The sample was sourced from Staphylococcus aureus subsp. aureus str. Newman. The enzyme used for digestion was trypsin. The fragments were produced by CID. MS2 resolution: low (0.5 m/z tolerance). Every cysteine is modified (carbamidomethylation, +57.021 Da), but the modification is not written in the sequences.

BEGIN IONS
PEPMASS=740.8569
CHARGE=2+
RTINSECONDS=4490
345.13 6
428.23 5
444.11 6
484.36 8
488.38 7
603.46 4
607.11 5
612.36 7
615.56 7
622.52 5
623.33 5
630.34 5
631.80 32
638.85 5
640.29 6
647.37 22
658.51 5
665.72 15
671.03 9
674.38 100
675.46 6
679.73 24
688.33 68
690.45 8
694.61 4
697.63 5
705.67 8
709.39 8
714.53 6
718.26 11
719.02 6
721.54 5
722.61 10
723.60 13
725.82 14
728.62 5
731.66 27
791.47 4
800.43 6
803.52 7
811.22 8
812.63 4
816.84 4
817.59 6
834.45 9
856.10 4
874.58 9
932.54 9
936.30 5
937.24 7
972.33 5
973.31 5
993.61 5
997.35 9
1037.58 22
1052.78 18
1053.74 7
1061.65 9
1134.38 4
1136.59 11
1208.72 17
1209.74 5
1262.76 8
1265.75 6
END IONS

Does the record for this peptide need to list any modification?
No reportable modification.

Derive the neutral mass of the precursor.
Subtract 1.00728 from the m/z and multiply the result by 2: 1479.699 Da.

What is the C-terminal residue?
Serine (S)

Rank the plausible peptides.
TNEVYNIYHQIS, very high

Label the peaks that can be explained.
484.36 y4+, 647.37 y5+, 874.58 y7+, 1037.58 y8+, 1136.59 y9+, 1265.75 y10+, 690.45 y11++, 345.13 b3+, 834.45 b7+, 1262.76 b10+, 631.80 b10++, 688.33 b11++, 630.34 y5-NH3+

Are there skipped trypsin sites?
Missed cleavages: none.

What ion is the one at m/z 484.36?
The peak at m/z 484.36 comes from y4+, that is, the last 4 residues (HQIS), charge 1+.

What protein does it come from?
Ribosomal RNA small subunit methyltransferase I (rsmI, A0A0H3KB14), residues 268 to 279.

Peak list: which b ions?
b3, b7, b10 and b11.